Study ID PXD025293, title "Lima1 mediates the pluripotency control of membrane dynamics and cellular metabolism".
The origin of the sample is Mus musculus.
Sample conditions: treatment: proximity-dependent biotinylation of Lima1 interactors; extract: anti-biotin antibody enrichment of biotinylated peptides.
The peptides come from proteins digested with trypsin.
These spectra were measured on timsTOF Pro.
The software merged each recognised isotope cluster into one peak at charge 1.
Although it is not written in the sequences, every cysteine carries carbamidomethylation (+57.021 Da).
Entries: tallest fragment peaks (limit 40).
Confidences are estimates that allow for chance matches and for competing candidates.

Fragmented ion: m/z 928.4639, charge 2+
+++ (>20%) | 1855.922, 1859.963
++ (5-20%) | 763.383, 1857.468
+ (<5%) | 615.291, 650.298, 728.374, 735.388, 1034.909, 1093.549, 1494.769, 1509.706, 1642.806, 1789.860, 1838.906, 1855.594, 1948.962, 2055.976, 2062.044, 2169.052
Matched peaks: 1093.55 is y10; 1642.81 is y15; 650.30 is b7; 763.38 is b8; 1509.71 is b15; 735.39 is a8; 1855.92 is precursor
Rank 1: GGVGNQHIPGDNSIYVTK
How sure: tentative, 60%